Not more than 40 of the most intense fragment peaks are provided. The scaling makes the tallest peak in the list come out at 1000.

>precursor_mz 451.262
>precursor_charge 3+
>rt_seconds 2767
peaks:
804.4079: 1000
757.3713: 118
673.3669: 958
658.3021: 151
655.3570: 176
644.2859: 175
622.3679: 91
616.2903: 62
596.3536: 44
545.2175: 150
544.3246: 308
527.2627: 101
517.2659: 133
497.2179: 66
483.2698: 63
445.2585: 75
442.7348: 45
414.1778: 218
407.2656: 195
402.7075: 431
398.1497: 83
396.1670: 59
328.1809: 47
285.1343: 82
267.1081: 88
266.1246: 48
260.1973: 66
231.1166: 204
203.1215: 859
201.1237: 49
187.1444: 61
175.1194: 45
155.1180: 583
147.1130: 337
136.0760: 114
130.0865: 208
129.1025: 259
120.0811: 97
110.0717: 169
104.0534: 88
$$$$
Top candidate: QLLRQPVPDASK
Reliability: 60%
Neutral mass: 1350.764 Da
Marked peaks:
147.1130 → y(1)
129.1025 → y(1)-H2O
130.0865 → y(1)-NH3
517.2659 → y(5)
622.3679 → b(5)-NH3
445.2585 → precursor-H2O+++
Probably mixed in: VMEHFIK, charge 2, m/z 452.24; its peaks: b(2) 231.1166, y(2) 260.1973, y(3) 407.2656, b(4) 497.2179, y(4) 544.3246, b(5) 644.2859, y(5) 673.3669, b(6) 757.3713, y(6) 804.4079

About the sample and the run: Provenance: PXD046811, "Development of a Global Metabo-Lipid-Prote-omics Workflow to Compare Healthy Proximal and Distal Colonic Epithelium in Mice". The sample material stems from Mus musculus. Conditions of this sample: genotype: wild type; health: healthy. Enzyme used for proteolysis: trypsin. The instrument was Q Exactive HF-X, and the fragmentation method was HCD.